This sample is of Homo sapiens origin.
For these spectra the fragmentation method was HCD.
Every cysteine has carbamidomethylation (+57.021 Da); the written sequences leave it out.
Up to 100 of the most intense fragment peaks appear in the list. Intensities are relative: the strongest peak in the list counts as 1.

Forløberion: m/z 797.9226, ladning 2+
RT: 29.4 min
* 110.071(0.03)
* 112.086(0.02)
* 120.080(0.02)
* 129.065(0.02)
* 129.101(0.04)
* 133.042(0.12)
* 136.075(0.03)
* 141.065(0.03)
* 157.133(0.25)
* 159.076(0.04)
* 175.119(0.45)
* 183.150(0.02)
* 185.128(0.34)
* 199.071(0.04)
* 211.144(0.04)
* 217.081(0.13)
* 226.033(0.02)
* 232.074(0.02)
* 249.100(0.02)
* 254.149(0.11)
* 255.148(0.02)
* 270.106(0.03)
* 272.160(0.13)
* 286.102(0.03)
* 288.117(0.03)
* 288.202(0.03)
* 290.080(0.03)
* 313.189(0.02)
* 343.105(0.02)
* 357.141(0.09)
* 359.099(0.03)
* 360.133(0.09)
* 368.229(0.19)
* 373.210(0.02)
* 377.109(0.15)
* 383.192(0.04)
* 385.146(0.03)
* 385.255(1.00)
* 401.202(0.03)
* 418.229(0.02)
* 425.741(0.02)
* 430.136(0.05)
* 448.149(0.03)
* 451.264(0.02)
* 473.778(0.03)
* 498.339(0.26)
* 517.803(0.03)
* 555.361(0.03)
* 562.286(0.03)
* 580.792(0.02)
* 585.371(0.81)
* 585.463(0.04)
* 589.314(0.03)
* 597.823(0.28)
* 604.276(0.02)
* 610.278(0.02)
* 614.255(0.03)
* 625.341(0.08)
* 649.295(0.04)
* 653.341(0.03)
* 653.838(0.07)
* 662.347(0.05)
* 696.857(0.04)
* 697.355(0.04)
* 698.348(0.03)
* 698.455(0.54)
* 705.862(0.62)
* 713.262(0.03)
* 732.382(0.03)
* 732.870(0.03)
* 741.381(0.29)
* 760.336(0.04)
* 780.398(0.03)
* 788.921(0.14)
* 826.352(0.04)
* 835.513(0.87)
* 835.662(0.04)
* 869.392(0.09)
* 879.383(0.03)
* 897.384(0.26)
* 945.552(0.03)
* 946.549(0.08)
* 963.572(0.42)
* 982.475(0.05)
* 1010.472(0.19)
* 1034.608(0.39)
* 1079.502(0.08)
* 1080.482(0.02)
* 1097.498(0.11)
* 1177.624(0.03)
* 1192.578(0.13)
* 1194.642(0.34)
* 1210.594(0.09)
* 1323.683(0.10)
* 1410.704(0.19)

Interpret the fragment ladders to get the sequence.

The precursor, m/z 797.9226 with charge state 2+, has neutral mass 1593.831 Da.

Take water plus a proton (19.018) as the start and read the y series from the C-terminus:
y1 175.119: +156.101 = R
y2 288.202: +113.083 = L/I
y3 385.255: +97.053 = P
y4 498.339: +113.084 = L/I
y5 585.371: +87.032 = S
y6 698.455: +113.084 = L/I
y7 835.513: +137.058 = H
y8 963.572: +128.059 = Q
y9 1034.608: +71.036 = A
y10 1194.642: +160.034 = C(+57.02)
y11 1323.683: +129.041 = E
y12 1410.704: +87.021 = S
Last y ion to whole peptide (MH+): 184.13 = a gap consistent with A + L/I

b ladder, starting at 1.007 for a proton, read from the N-terminus:
b2 185.128: +184.121 = a gap consistent with A + L/I
b3 272.160: +87.032 = S
b4 401.202: +129.042 = E
b 897.384: +496.182 = residues not identified by this step
b 1010.472: +113.088 = L/I
b 1097.498: +87.026 = S
b 1210.594: +113.096 = L/I
From the end of the b ladder to the whole peptide (MH+, less water): 366.23 = residues not identified by this step

Reading, N- to C-terminus: <184.121>SECAQHLSLPLR (unresolved stretches are given as masses). Leu and Ile weigh the same, so both are written L.

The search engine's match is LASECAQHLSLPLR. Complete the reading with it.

LA weighs 184.121, for the gap of 184.121.
The peptide's calculated mass is 1593.830 Da.

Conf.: very strong
Identified fragments: imm H (110.07), imm R-17 (112.09), imm C(cam) (133.04), int AS-18 (141.07), a2 (157.13), int AS (159.08), y1 (175.12), int LP-28 (183.15), b2 (185.13), int SE-18 (199.07), int LP (211.14), int SE (217.08), int CA (232.07), b3-18 (254.15), int ASE-18 (270.11), b3 (272.16), int ASE (288.12), y2 (288.20), int EC (290.08), int SEC-18 (359.10), int CAQ (360.13), y3-17 (368.23), a4 (373.21), int SEC (377.11), b4-18 (383.19), y3 (385.26), b4 (401.20), int ASEC (448.15), int HLSL (451.26), y8-17(2+) (473.78), y4 (498.34), y9(2+) (517.80), y5 (585.37), y10-17(2+) (589.31), y10(2+) (597.82), b6-18 (614.26), y11-18(2+) (653.34), y11-17(2+) (653.84), y11(2+) (662.35), y12-18(2+) (696.86), y12-18(2+) M+1 (697.36), y6 (698.46), y12(2+) (705.86), y13-17(2+) (732.87), y13(2+) (741.38), p-18(2+) (788.92), y7 (835.51), a8 (869.39), b8-18 (879.38), b8 (897.38), y8-17 (946.55), y8 (963.57), a9 (982.48), b9 (1010.47), y9 (1034.61), b10-18 (1079.50), b10-17 (1080.48), b10 (1097.50), b11-18 (1192.58), y10 (1194.64), b11 (1210.59), y11 (1323.68), y12 (1410.70)